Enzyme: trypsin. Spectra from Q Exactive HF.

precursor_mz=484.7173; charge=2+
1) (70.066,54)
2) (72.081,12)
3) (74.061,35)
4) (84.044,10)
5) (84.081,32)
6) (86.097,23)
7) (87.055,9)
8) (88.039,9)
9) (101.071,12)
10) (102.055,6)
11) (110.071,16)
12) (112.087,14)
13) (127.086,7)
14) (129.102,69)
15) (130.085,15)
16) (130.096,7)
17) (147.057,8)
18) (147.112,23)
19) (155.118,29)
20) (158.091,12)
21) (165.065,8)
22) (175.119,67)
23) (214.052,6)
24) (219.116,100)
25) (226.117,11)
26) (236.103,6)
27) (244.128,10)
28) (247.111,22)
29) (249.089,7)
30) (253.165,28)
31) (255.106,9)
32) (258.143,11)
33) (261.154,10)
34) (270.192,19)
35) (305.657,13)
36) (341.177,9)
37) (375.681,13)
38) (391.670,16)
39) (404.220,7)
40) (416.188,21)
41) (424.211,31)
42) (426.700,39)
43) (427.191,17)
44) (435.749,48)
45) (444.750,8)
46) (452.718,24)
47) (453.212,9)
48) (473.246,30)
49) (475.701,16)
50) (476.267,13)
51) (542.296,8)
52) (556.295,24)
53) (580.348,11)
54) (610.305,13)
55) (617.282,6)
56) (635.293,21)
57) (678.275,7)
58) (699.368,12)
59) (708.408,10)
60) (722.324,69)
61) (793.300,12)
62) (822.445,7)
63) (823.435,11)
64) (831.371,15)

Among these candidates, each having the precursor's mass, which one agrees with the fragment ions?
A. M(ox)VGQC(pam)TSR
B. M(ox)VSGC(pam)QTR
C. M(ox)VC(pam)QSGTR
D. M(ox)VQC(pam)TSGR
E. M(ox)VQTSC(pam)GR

Result: B, M(ox)VSGC(pam)QTR. The matched b and y ions number 3 for A, 5 for B, 3 for C, 3 for D and 3 for E.

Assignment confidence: high
Annotation: y(1)+ 175.119, y(3)+ 404.220, y(5)+ 635.293, y(6)+ 722.324, b(2)+ 247.111, y(1)-NH3+ 158.091, y(5)-H2O+ 617.282, a(2)+ 219.116, parent-CH4SO++ 452.718, internal VSG-H2O 226.117, internal VSG 244.128, imm. V 72.081, imm. T 74.061, imm. Q-NH3 84.044, imm. Q 101.071, imm. R-NH3 112.087